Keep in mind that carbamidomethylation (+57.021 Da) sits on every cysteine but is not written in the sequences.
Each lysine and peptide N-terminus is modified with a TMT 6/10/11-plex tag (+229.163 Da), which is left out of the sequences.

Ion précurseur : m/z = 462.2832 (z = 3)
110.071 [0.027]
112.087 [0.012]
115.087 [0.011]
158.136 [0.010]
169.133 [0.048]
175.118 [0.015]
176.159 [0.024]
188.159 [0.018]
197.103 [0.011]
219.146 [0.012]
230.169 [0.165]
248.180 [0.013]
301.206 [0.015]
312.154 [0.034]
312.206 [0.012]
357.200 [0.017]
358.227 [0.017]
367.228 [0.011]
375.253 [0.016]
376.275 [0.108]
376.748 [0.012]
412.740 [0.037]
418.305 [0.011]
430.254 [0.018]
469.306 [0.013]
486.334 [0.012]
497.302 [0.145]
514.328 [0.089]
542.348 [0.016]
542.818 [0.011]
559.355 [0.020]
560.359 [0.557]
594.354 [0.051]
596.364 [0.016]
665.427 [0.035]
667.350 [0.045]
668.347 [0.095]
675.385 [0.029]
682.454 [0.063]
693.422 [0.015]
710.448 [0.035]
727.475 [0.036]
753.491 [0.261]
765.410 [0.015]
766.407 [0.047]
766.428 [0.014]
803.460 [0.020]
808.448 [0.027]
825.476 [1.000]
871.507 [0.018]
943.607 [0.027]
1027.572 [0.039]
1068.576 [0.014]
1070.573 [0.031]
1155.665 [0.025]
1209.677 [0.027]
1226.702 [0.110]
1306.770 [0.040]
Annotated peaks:
imm. R-17: 112.087
whole tag: 230.169
b1: 301.206
PVD internal: 312.154
b2: 358.227
y1: 376.275
a3: 486.334
b3-17: 497.302
b3: 514.328
y3-18: 542.348
y8^2+: 542.818
y3: 560.359
b4-17: 594.354
y4: 675.385
a5: 682.454
b5-17: 693.422
b5: 710.448
b6-17: 808.448
b6: 825.476
y6: 871.507
Hits:
  AGRPVDPSK | almost certain
Formula: C55[13C]8H107N15[15N]2O17
Source protein: Calponin-homology (CH) domain-containing protein (NEMVEDRAFT_v1g239614, A7RNL3)
Location: 1665-1673
Organism: Nematostella vectensis
Neutral mass: 1383.828 Da

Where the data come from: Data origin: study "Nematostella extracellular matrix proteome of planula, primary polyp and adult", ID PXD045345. The sample material stems from Nematostella vectensis. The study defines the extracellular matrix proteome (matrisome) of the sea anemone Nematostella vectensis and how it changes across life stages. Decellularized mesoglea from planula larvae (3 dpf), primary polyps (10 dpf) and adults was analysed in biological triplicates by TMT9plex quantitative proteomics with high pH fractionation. The proteins underwent trypsin digestion. Mass spectrometer used: Q Exactive.